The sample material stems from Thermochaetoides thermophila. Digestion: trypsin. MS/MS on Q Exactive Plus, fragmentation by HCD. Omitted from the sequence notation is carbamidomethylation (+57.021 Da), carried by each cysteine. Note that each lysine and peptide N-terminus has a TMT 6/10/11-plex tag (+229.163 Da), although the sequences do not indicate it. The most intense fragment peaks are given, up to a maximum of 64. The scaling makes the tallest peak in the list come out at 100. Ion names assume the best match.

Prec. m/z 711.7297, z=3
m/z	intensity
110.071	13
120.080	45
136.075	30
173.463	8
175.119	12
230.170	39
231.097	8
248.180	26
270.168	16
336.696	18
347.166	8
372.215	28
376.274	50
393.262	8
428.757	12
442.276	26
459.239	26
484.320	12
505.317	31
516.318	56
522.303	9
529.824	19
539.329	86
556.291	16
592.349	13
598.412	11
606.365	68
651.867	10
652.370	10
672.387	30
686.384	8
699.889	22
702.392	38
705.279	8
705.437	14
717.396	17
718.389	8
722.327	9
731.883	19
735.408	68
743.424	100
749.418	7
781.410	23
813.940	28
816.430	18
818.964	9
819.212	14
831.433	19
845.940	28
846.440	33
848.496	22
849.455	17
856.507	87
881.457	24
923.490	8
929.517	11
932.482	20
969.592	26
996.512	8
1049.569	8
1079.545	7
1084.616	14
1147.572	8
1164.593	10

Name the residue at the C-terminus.
Lysine, symbol K.

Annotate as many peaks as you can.
tag ion 230.170 | y1 376.274 | y2 505.317 | y3 606.365 | b4 672.387 | y4-H2O 717.396 | y4 735.408 | b5 743.424 | y5 848.496 | b6 856.507 | b7 969.592 | y7 1049.569 | b8 1084.616 | y8-NH3 1147.572 | y8 1164.593

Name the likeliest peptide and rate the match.
VNTQALIN[Deamidated]SNLETEK, 98%

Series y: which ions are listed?
y1, y2, y3, y4, y5, y7 and y8.